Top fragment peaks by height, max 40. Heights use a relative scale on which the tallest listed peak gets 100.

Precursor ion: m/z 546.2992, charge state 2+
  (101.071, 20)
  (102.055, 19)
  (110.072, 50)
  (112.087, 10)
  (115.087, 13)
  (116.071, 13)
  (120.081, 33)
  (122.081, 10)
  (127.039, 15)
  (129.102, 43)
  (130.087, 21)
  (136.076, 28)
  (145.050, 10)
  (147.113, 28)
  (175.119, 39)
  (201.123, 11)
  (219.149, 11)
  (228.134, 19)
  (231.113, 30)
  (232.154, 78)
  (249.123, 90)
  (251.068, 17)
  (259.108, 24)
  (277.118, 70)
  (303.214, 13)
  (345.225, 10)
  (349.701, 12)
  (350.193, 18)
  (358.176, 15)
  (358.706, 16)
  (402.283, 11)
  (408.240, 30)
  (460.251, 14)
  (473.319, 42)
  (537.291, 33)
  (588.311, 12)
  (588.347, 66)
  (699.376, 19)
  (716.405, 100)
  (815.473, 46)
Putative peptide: EFVQDAVRK (prob. 99%)
Mods: none; Calculated monoisotopic mass: 1090.5771 Da; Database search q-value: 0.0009; Stretches of unproven order: E1-F2
Explained peaks:
| m/z | ion |
|---|---|
| 101.07 | immonium Q |
| 102.06 | a1 |
| 112.09 | immonium R-17 |
| 120.08 | immonium F |
| 129.10 | y1-18 |
| 130.09 | y1-17 |
| 147.11 | y1 |
| 228.13 | internal VQ |
| 249.12 | a2 |
| 259.11 | b2-18 |
| 277.12 | b2 |
| 303.21 | y2 |
| 349.70 | y6-18(2+) |
| 350.19 | y6-17(2+) |
| 358.18 | b3-18 |
| 358.71 | y6(2+) |
| 402.28 | y3 |
| 408.24 | y7(2+) |
| 473.32 | y4 |
| 537.29 | precursor-18(2+) |
| 588.35 | y5 |
| 699.38 | y6-17 |
| 716.41 | y6 |
| 815.47 | y7 |

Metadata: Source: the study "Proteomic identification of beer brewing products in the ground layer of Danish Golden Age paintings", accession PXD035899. Conditions of this sample: material: painting ground layer (canvas). enzyme=trypsin. The instrument was Q Exactive HF, and the fragmentation method was HCD.